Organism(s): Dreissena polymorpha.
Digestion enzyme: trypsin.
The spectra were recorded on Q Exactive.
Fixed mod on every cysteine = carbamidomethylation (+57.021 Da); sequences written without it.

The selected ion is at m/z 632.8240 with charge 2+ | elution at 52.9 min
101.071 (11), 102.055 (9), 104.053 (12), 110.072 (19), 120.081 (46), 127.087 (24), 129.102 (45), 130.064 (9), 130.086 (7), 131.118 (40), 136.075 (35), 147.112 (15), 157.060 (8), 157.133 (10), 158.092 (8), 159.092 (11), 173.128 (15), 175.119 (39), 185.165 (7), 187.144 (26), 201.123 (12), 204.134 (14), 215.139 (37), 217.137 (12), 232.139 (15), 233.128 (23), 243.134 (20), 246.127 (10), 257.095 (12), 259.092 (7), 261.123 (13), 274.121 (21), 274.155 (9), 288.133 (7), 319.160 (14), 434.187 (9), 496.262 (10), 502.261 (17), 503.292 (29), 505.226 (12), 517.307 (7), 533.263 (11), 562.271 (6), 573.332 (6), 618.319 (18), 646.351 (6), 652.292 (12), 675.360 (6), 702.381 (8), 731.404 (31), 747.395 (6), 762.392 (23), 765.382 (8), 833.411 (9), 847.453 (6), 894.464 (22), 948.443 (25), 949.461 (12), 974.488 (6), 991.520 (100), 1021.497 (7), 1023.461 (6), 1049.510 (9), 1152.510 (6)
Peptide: ICPYLDTINR - secure
Modified residues: only the fixed ones
Molecular formula: C55H89N15O17S
Intensity explained: 31%
Bond coverage: 6 of 9
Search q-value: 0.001
Protein match: Ubiquitin carboxyl-terminal hydrolase 39 (DPMN_026451, A0A9D4REB1)
Neutral mass: 1263.633 Da
Order taken from the database: I1-C2, T7-N9
Marked peaks: 136.075 -> Imm-Y | 158.092 -> y1-NH3 | 175.119 -> y1 | 246.127 -> a2 | 274.121 -> b2 | 496.262 -> y8^2 | 503.292 -> y4 | 618.319 -> y5 | 731.404 -> y6 | 894.464 -> y7 | 974.488 -> y8-NH3 | 991.520 -> y8